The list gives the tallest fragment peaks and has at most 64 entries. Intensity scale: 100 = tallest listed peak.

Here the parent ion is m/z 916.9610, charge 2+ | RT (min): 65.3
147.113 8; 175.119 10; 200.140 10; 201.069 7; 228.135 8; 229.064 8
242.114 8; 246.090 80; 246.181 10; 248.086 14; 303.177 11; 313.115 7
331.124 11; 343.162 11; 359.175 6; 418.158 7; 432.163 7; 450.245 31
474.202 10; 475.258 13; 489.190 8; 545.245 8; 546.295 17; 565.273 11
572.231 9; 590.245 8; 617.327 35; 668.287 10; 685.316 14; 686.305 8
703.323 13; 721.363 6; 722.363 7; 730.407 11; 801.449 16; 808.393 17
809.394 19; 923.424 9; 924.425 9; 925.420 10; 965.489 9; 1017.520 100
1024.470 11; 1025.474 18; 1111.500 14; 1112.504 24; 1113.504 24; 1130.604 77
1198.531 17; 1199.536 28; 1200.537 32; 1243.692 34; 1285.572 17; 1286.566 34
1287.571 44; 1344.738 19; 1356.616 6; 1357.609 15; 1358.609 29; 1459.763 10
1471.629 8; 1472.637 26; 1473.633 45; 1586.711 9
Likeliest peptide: ASTNDTLITDAIAANDVK, probability 0.99
PTMs: none
Molecular formula: C76H129N21O31
Theoretical neutral mass: 1831.9163 Da
Bonds covered: 12 of 17
Protein: Amino acid ABC transporter substrate-binding protein, PAAT family (Pden_4927, A1BBU3)
Neutral mass: 1831.907 Da
Annotated peaks:
147.113,y1
246.181,y2
475.258,y4
546.295,y5
617.327,y6
730.407,y7
801.449,y8
1017.520,y10
1130.604,y11
1243.692,y12
1344.738,y13
1459.763,y14
489.190,b5
590.245,b6
703.323,b7
242.114,b3-H2O
572.231,b6-H2O
685.316,b7-H2O
686.305,b7-NH3
313.115,int. TND-H2O
331.124,int. TND
418.158,int. STND
Probable second peptide in the scan: MNIDASSSTDSGVDFGAR, charge 2, m/z 915.40; its peaks: y1 175.119, b2 246.090, y3 303.177, b3 359.175, y4 450.245, b4 474.202, y5 565.273, y7 721.363, y8 808.393, y9 923.424, y10 1024.470, y11 1111.500, y12 1198.531, y13 1285.572, y15 1471.629

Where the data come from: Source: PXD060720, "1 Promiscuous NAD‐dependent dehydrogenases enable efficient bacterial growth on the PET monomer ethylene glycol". Source organism: Paracoccus denitrificans SD1. Experimental condition: material: cells. The proteins were cleaved with trypsin. Fragmentation: HCD; instrument: Orbitrap Exploris 480.